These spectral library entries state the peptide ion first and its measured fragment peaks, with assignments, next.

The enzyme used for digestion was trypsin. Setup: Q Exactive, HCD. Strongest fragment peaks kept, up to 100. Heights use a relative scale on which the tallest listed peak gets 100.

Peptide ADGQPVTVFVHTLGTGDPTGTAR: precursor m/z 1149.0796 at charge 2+
> mz:101.071 int:1 = imm Q
> mz:127.669 int:4
> mz:127.724 int:54
> mz:127.736 int:15
> mz:127.743 int:1
> mz:127.781 int:1
> mz:127.835 int:5
> mz:175.119 int:29 = y(1)
> mz:186.088 int:2 = internal GQ
> mz:187.071 int:3 = b(2)
> mz:261.120 int:4
> mz:280.165 int:3 = internal PVT-H2O
> mz:287.371 int:11
> mz:287.412 int:7
> mz:298.176 int:4 = internal PVT
> mz:301.496 int:4
> mz:354.140 int:3 = b(4)-H2O
> mz:358.171 int:1
> mz:372.151 int:9 = b(4)
> mz:379.236 int:2
> mz:397.247 int:1 = internal PVTV
> mz:426.204 int:1
> mz:444.186 int:3
> mz:469.206 int:1 = b(5)
> mz:471.221 int:1
> mz:505.245 int:3
> mz:515.225 int:5
> mz:522.271 int:1
> mz:544.318 int:1 = internal PVTVF
> mz:554.264 int:1
> mz:557.275 int:4
> mz:568.275 int:2 = b(6)
> mz:576.276 int:2
> mz:593.312 int:1
> mz:600.320 int:1
> mz:602.326 int:64 = y(6)
> mz:628.306 int:6
> mz:642.315 int:1 = y(13)²⁺
> mz:643.379 int:1 = internal PVTVFV
> mz:651.308 int:4 = b(7)-H2O
> mz:662.294 int:4
> mz:664.340 int:1
> mz:669.318 int:2 = b(7)
> mz:699.349 int:1 = y(7)-H2O
> mz:733.332 int:1
> mz:750.378 int:3 = b(8)-H2O
> mz:757.365 int:1
> mz:768.393 int:5 = b(8)
> mz:774.375 int:4 = y(8)
> mz:775.380 int:7
> mz:780.449 int:1
> mz:833.400 int:1
> mz:846.420 int:4
> mz:850.229 int:1
> mz:850.278 int:2
> mz:850.421 int:100
> mz:865.452 int:5 = y(17)²⁺
> mz:875.425 int:2 = y(9)
> mz:897.448 int:1 = b(9)-H2O
> mz:915.456 int:2 = b(9)
> mz:932.442 int:14 = y(10)
> mz:948.435 int:1
> mz:954.503 int:4 = y(19)-H2O²⁺
> mz:963.510 int:25 = y(19)²⁺
> mz:965.456 int:4
> mz:975.466 int:1
> mz:1014.528 int:4 = b(10)
> mz:1045.534 int:9 = y(11)
> mz:1047.047 int:1 = y(21)-H2O²⁺
> mz:1056.048 int:13 = y(21)²⁺
> mz:1069.547 int:3
> mz:1104.571 int:3 = y(22)-H2O²⁺
> mz:1107.552 int:4
> mz:1110.571 int:1
> mz:1114.536 int:2
> mz:1127.073 int:1
> mz:1127.566 int:2
> mz:1131.563 int:6
> mz:1132.547 int:8
> mz:1140.088 int:9 = precursor-H2O²⁺
> mz:1140.575 int:17 = precursor-NH3²⁺
> mz:1146.578 int:14 = y(12)
> mz:1252.638 int:5 = b(12)
> mz:1283.637 int:26 = y(13)
> mz:1324.698 int:2
> mz:1325.726 int:1
> mz:1365.717 int:3 = b(13)
> mz:1382.697 int:10 = y(14)
> mz:1506.849 int:1
> mz:1511.777 int:1 = y(15)-H2O
> mz:1529.772 int:24 = y(15)
> mz:1628.865 int:7
> mz:1629.828 int:4
> mz:1678.812 int:1 = b(17)-NH3
> mz:1695.835 int:13 = b(17)
> mz:1729.924 int:7
> mz:1730.893 int:7
> mz:1829.951 int:1
> mz:1926.026 int:6 = y(19)
> mz:1927.984 int:1
Match probability: 0.99

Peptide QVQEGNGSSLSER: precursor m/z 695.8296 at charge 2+
> mz:101.072 int:31 = a(1)
> mz:110.072 int:34
> mz:114.983 int:4
> mz:129.066 int:6
> mz:129.102 int:8
> mz:131.081 int:4
> mz:133.061 int:4
> mz:136.076 int:6
> mz:147.113 int:18
> mz:155.118 int:8
> mz:159.076 int:4
> mz:166.054 int:28
> mz:168.078 int:4
> mz:175.119 int:41 = y(1)
> mz:182.130 int:6
> mz:183.113 int:29
> mz:187.108 int:8
> mz:200.140 int:97 = a(2)
> mz:204.133 int:6
> mz:210.125 int:18 = b(2)-H2O
> mz:211.108 int:15 = b(2)-NH3
> mz:215.103 int:5
> mz:228.134 int:51 = b(2)
> mz:241.082 int:7
> mz:244.166 int:4
> mz:249.100 int:4
> mz:251.108 int:4
> mz:257.126 int:5
> mz:258.110 int:7
> mz:265.121 int:17
> mz:297.121 int:17 = internal QEG-H2O
> mz:301.520 int:16
> mz:304.162 int:5 = y(2)
> mz:315.132 int:7 = internal QEG
> mz:317.219 int:4
> mz:338.187 int:4 = b(3)-H2O
> mz:339.168 int:23 = b(3)-NH3
> mz:342.131 int:7
> mz:345.215 int:9
> mz:352.154 int:8
> mz:356.192 int:6 = b(3)
> mz:357.178 int:5 = internal VQE
> mz:358.180 int:8
> mz:391.198 int:9 = y(3)
> mz:399.156 int:4
> mz:403.231 int:7
> mz:410.334 int:4
> mz:413.170 int:22
> mz:431.180 int:5
> mz:446.237 int:3
> mz:451.718 int:9
> mz:452.218 int:10
> mz:468.209 int:4 = b(4)-NH3
> mz:503.286 int:4
> mz:504.286 int:6 = y(4)
> mz:508.227 int:4
> mz:516.742 int:7
> mz:521.768 int:6
> mz:572.265 int:5
> mz:572.757 int:16
> mz:573.266 int:10 = y(11)-H2O²⁺
> mz:580.317 int:15
> mz:580.761 int:5
> mz:581.256 int:5
> mz:581.763 int:23
> mz:583.197 int:8
> mz:611.190 int:6
> mz:625.276 int:5
> mz:626.278 int:5
> mz:634.295 int:6
> mz:638.304 int:26
> mz:642.791 int:9
> mz:643.294 int:19
> mz:647.311 int:33
> mz:647.826 int:5
> mz:669.307 int:5
> mz:677.303 int:8
> mz:678.309 int:34
> mz:686.322 int:21
> mz:686.821 int:100 = precursor-H2O²⁺
> mz:693.327 int:16
> mz:735.360 int:25 = y(7)
> mz:763.362 int:7
> mz:764.358 int:18
> mz:765.365 int:31
> mz:849.403 int:6 = y(8)
> mz:901.415 int:17
> mz:902.433 int:29
> mz:903.433 int:30
> mz:906.428 int:43 = y(9)
> mz:1030.467 int:5
> mz:1031.481 int:7
> mz:1032.465 int:16
> mz:1033.474 int:25
> mz:1035.464 int:32 = y(10)
> mz:1146.519 int:14 = y(11)-NH3
> mz:1147.501 int:6
> mz:1161.493 int:27
> mz:1162.512 int:42
> mz:1163.520 int:47 = y(11)
Match probability: 0.99

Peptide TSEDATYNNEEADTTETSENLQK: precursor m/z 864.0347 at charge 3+
> mz:101.071 int:4 = imm Q
> mz:102.056 int:31 = imm E
> mz:129.103 int:6 = y(1)-H2O
> mz:130.086 int:15 = y(1)-NH3
> mz:136.076 int:18 = imm Y
> mz:143.082 int:4
> mz:147.113 int:28 = y(1)
> mz:161.092 int:17 = a(2)
> mz:171.076 int:8 = b(2)-H2O
> mz:185.092 int:6 = internal TT-H2O
> mz:189.087 int:31 = b(2)
> mz:199.072 int:12 = internal SE-H2O
> mz:203.103 int:14 = internal TT
> mz:215.234 int:9
> mz:217.082 int:13 = internal SE
> mz:229.094 int:6 = internal NN
> mz:231.097 int:17 = internal TE
> mz:241.080 int:4
> mz:244.093 int:15 = internal NE
> mz:245.075 int:5 = internal ED
> mz:257.161 int:7 = y(2)-H2O
> mz:258.145 int:17 = y(2)-NH3
> mz:270.109 int:12 = internal DAT-H2O
> mz:275.173 int:24 = y(2)
> mz:282.109 int:7
> mz:288.119 int:15 = internal DAT
> mz:298.105 int:5 = internal EDA-H2O
> mz:300.119 int:23 = b(3)-H2O
> mz:301.498 int:10
> mz:314.135 int:4
> mz:316.114 int:6 = internal EDA
> mz:318.132 int:15 = b(3)
> mz:332.109 int:14 = internal SED
> mz:356.111 int:4
> mz:358.135 int:5 = internal NNE
> mz:371.156 int:4
> mz:373.134 int:5 = internal NEE
> mz:381.139 int:5
> mz:388.254 int:19 = y(3)
> mz:399.152 int:15
> mz:403.149 int:4 = internal SEDA
> mz:415.144 int:6 = b(4)-H2O
> mz:433.158 int:28 = b(4)
> mz:445.158 int:4 = internal EEAD
> mz:453.247 int:5
> mz:468.172 int:6
> mz:469.181 int:4
> mz:470.155 int:4
> mz:476.195 int:4 = a(5)
> mz:486.183 int:21 = b(5)-H2O
> mz:487.178 int:6 = internal NNEE
> mz:502.299 int:37 = y(4)
> mz:504.192 int:23 = b(5)
> mz:521.206 int:4
> mz:559.211 int:4
> mz:569.222 int:17
> mz:587.229 int:24 = b(6)-H2O
> mz:605.237 int:13 = b(6)
> mz:622.243 int:14
> mz:631.341 int:21 = y(5)
> mz:650.235 int:5
> mz:656.275 int:4
> mz:673.243 int:4
> mz:680.303 int:6
> mz:718.375 int:57 = y(6)
> mz:732.286 int:6
> mz:743.263 int:4
> mz:750.293 int:17 = b(7)-H2O
> mz:768.304 int:13 = b(7)
> mz:802.385 int:6 = y(7)-NH3
> mz:804.319 int:4
> mz:819.424 int:100 = y(7)
> mz:836.299 int:6
> mz:846.358 int:7 = y(15)-NH3²⁺
> mz:847.327 int:6
> mz:855.383 int:4
> mz:882.342 int:5 = b(8)
> mz:920.325 int:6
> mz:930.454 int:7 = y(8)-H2O
> mz:937.342 int:5
> mz:948.466 int:70 = y(8)
> mz:950.458 int:5
> mz:979.361 int:4 = b(9)-NH3
> mz:996.380 int:6 = b(9)
> mz:1038.401 int:4
> mz:1049.510 int:61 = y(9)
> mz:1108.411 int:6 = b(10)-NH3
> mz:1125.437 int:7 = b(10)
> mz:1150.564 int:28 = y(10)
> mz:1151.549 int:13
> mz:1237.445 int:4 = b(11)-NH3
> mz:1247.574 int:14 = y(11)-H2O
> mz:1248.562 int:5 = y(11)-NH3
> mz:1254.459 int:4 = b(11)
> mz:1265.580 int:29 = y(11)
> mz:1318.601 int:14 = y(12)-H2O
> mz:1336.626 int:25 = y(12)
> mz:1337.607 int:7
> mz:1448.637 int:5 = y(13)-NH3
> mz:1465.656 int:7 = y(13)
Match probability: 0.99